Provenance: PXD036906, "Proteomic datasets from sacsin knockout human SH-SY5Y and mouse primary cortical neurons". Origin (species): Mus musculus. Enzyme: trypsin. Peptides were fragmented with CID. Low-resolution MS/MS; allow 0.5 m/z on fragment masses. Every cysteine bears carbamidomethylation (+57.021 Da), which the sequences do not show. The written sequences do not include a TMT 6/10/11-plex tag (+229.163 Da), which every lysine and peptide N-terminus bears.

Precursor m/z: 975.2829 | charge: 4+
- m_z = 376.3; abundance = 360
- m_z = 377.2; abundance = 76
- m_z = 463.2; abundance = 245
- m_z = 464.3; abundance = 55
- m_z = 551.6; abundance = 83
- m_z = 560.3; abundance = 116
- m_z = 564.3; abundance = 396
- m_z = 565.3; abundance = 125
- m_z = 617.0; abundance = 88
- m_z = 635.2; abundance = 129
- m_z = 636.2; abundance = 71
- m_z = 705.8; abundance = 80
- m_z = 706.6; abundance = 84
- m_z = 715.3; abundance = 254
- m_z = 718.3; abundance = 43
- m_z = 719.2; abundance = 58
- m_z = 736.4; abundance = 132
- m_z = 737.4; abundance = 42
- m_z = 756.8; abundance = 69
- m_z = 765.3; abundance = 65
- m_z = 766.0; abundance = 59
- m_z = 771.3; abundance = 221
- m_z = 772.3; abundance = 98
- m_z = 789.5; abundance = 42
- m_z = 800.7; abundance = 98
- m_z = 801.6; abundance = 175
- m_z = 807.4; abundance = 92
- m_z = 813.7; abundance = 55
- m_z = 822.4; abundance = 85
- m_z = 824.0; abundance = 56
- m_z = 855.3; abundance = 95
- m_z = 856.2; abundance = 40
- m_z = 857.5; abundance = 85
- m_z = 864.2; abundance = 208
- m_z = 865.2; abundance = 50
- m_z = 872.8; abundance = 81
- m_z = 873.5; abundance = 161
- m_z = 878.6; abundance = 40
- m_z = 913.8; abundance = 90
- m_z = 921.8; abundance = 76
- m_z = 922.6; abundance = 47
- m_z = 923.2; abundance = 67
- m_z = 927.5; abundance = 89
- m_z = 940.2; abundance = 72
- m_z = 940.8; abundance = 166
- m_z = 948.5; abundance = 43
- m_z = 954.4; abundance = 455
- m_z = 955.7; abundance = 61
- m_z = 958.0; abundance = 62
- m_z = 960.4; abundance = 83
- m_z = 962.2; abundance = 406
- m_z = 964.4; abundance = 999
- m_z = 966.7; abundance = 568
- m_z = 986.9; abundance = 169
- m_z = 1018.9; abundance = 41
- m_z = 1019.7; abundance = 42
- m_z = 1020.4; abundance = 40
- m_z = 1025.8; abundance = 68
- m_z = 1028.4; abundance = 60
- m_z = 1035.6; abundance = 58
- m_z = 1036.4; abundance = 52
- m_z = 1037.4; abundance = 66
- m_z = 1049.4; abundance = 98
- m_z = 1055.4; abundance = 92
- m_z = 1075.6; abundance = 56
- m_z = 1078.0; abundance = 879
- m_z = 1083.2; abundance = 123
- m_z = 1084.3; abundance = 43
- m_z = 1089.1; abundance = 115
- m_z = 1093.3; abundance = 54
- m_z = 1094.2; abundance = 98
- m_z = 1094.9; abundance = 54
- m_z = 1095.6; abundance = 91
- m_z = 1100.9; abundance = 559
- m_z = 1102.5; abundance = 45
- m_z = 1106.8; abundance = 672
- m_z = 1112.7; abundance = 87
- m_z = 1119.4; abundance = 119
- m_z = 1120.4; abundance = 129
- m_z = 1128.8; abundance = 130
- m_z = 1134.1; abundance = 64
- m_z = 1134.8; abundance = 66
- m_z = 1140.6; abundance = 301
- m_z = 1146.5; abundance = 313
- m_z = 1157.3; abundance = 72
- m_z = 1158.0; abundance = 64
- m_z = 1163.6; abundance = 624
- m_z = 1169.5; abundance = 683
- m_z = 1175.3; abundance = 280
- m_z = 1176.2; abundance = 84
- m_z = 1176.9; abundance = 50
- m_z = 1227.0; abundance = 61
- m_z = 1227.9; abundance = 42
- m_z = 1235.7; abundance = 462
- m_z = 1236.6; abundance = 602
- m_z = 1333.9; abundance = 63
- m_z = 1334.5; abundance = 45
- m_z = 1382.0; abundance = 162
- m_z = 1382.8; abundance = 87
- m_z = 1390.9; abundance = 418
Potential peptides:
  VQGAWPLIDNNYLNVQVTNTPVLPGSAATATSK	99%
Chemical formula: C169[13C]8H283N43[15N]2O53; Intensity explained: 27%; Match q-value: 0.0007; Protein: Repulsive guidance molecule A (Rgma, Q6PCX7); Protein's organism: Mus musculus; Measured neutral mass: 3897.102 Da
Peaks accounted for: 1078.0 -> b17++, 1235.7 -> b20++, 564.3 -> y3+, 376.3 -> y1+, 463.2 -> y2+, 771.3 -> b5+, 986.9 -> y18++, 736.4 -> y5+, 635.2 -> y4+, 565.3 -> y3+ M+1, 1119.4 -> y10+, 560.3 -> y10++, 772.3 -> b5+ M+1, 807.4 -> y6+, 617.0 -> y11++, 822.4 -> y15++, 872.8 -> y16++, 377.2 -> y1+ M+1, 636.2 -> y4+ M+1, 464.3 -> y2+ M+1, 1093.3 -> y20++, 1102.5 -> y10-NH3+, 948.5 -> y8-NH3+, 718.3 -> y5-H2O+, 737.4 -> y5+ M+1, 789.5 -> y6-H2O+, 878.6 -> y7+